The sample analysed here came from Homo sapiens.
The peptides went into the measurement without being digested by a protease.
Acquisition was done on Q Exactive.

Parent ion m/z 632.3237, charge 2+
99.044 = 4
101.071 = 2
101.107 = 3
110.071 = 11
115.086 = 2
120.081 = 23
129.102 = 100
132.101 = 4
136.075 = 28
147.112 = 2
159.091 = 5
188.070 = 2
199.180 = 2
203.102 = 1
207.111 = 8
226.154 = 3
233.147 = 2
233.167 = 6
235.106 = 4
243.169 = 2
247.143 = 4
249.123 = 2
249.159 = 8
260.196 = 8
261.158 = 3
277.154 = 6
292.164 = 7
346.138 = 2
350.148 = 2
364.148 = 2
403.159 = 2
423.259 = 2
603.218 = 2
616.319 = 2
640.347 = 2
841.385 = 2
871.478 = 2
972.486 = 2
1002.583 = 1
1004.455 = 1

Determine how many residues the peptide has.
9 residues.

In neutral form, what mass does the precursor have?
1262.633 Da, the result of (m/z minus 1.00728) times 2.

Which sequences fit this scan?
1. KYWDTFYKI (confidence 0.99)

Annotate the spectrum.
101.107 [a1] | 120.081 [immonium F] | 132.101 [y1] | 136.075 [immonium Y] | 159.091 [immonium W] | 243.169 [y2-NH3] | 260.196 [y2] | 277.154 [y4-NH3 2+] | 292.164 [b2] | 346.138 [internal DTF-H2O] | 364.148 [internal DTF] | 403.159 [internal WDT] | 423.259 [y3] | 841.385 [b6] | 972.486 [y7] | 1004.455 [b7]

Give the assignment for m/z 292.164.
mz=292.164; ion=b2; description=the first 2 residues (KY), charge 1+

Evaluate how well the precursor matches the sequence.
The calculated m/z equals 632.3241; accordingly, the error equals -0.6 ppm.

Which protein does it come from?
tRNA N(3)-cytidine methyltransferase METTL8, mitochondrial (METTL8, Q9H825), residues 87 to 95.

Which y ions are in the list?
y1, y2, y3 and y7.